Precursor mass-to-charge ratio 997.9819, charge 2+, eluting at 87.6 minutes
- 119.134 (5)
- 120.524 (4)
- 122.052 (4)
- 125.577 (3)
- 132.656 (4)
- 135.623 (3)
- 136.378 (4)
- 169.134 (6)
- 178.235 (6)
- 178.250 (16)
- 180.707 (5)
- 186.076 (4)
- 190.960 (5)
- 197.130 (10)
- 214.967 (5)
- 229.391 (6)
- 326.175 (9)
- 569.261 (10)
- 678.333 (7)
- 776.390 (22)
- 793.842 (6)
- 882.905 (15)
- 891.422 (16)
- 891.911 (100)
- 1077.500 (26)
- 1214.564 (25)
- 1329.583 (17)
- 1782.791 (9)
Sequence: LVPVEQDHWDSGEVQTR (prob. 0.90)
Mass error: -0.1 ppm; Intensity explained: 77%; Bonds covered: 7 of 16; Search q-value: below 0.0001; Observed mass: 1993.949 Da; Order not fixed by the main ion series: L1-V2, P3-V4, E5-Q6, S11-R17
Fragment assignments:
- 119.134 (5) ?
- 120.524 (4) ?
- 122.052 (4) ?
- 125.577 (3) ?
- 132.656 (4) ?
- 135.623 (3) ?
- 136.378 (4) ?
- 169.134 (6) VP-CO internal
- 178.235 (6) ?
- 178.250 (16) ?
- 180.707 (5) ?
- 186.076 (4) ?
- 190.960 (5) ?
- 197.130 (10) VP internal
- 214.967 (5) ?
- 229.391 (6) ?
- 326.175 (9) PVE internal
- 569.261 (10) PVEQD internal
- 678.333 (7) ?
- 776.390 (22) y7
- 793.842 (6) y13++
- 882.905 (15) y15-H2O++
- 891.422 (16) y8
- 891.911 (100) y15++
- 1077.500 (26) y9
- 1214.564 (25) y10
- 1329.583 (17) y11
- 1782.791 (9) y15

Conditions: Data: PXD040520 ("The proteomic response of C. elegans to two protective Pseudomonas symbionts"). The sample is from Caenorhabditis elegans. Recorded for this sample: material: whole body; genotype: wild type; treatment: Pseudomonas lurida MYb11; time: 12 h post L4 (young adult); medium: peptone-free medium plates. The proteins underwent trypsin digestion. For these measurements the instrument was Orbitrap Fusion Lumos and fragmentation was done by HCD.